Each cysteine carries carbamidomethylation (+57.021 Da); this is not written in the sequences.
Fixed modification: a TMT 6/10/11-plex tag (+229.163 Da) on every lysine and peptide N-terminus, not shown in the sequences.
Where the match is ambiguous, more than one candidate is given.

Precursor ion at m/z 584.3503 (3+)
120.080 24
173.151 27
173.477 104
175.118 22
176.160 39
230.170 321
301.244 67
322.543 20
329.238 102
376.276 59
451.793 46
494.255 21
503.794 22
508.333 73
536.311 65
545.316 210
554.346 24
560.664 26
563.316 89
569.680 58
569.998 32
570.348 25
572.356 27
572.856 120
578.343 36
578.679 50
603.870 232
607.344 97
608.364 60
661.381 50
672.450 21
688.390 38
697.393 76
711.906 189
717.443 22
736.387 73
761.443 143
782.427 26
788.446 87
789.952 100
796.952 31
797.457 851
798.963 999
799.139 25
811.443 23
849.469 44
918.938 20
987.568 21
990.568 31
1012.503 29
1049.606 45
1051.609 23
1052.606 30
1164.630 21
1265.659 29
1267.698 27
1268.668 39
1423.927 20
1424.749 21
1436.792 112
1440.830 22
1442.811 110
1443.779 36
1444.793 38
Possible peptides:
#1 VTDKLEACK (0.99)
PTMs: only the fixed ones
Molecular formula: C68[13C]12H138N15[15N]3O22S
Precursor mass error: +1.3 ppm
Matched intensity: 35%
Bond coverage: 8 of 8
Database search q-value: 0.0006
Protein's organism: Chlamydomonas reinhardtii
Order not fixed by the main ion series: none
Fragment ions:
120.080 24 unknown
173.151 27 unknown
173.477 104 unknown
175.118 22 unknown
176.160 39 unknown
230.170 321 whole tag
301.244 67 a1
322.543 20 unknown
329.238 102 b1
376.276 59 y1
451.793 46 b4²⁺
494.255 21 unknown
503.794 22 unknown
508.333 73 b5²⁺
536.311 65 y2
545.316 210 b3
554.346 24 unknown
560.664 26 unknown
563.316 89 unknown
569.680 58 unknown
569.998 32 unknown
570.348 25 unknown
572.356 27 unknown
572.856 120 b6²⁺
578.343 36 precursor-H2O³⁺
578.679 50 precursor-NH3³⁺
603.870 232 y6²⁺
607.344 97 y3
608.364 60 b7²⁺
661.381 50 y7²⁺
672.450 21 unknown
688.390 38 b8²⁺
697.393 76 unknown
711.906 189 y8²⁺
717.443 22 unknown
736.387 73 y4
761.443 143 unknown
782.427 26 unknown
788.446 87 unknown
789.952 100 unknown
796.952 31 unknown
797.457 851 unknown
798.963 999 unknown
799.139 25 unknown
811.443 23 unknown
849.469 44 y5
918.938 20 unknown
987.568 21 unknown
990.568 31 unknown
1012.503 29 unknown
1049.606 45 unknown
1051.609 23 unknown
1052.606 30 unknown
1164.630 21 unknown
1265.659 29 unknown
1267.698 27 unknown
1268.668 39 unknown
1423.927 20 unknown
1424.749 21 unknown
1436.792 112 unknown
1440.830 22 unknown
1442.811 110 unknown
1443.779 36 unknown
1444.793 38 unknown

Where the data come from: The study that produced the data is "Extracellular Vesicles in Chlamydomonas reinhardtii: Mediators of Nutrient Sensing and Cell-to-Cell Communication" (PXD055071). The material is from Chlamydomonas reinhardtii. The sample: material: extracellular vesicles from culture medium. The enzyme used for digestion was trypsin. The instrument was Orbitrap Fusion, and the fragmentation method was HCD.